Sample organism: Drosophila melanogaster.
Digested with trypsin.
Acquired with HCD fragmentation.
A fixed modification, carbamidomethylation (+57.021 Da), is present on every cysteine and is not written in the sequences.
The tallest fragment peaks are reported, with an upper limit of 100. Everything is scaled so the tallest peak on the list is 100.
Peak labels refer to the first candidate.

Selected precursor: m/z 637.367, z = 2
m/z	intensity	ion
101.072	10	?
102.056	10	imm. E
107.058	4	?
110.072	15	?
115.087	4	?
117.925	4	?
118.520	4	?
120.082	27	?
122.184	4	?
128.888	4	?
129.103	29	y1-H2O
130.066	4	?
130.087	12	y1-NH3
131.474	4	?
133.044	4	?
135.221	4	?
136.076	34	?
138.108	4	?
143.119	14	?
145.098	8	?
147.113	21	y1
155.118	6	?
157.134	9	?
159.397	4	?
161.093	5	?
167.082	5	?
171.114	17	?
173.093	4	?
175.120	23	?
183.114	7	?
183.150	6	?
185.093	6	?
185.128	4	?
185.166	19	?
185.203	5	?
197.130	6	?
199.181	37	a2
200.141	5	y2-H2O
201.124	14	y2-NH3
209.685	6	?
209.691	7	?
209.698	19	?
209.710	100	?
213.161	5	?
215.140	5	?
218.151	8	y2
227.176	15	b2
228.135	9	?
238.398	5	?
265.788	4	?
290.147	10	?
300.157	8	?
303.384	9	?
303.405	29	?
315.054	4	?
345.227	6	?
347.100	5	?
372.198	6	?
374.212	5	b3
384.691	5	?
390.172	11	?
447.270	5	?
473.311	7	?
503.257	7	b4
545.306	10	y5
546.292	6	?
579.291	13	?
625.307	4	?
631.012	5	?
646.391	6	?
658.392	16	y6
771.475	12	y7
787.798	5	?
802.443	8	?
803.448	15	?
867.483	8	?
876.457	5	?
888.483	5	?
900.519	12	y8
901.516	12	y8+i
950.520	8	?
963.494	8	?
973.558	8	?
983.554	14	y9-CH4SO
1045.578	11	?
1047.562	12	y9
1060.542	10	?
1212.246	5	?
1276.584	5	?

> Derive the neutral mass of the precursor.
1272.719 Da, i.e. (m/z − 1.00728) × 2.

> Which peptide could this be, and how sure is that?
{"LIM[+15.9949]ELINNVAK": "99%"}

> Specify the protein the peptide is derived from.
ATP synthase subunit beta, mitochondrial (ATPsynbeta, Q05825), residues 192 to 202; it is shared, with other genes numbering 1.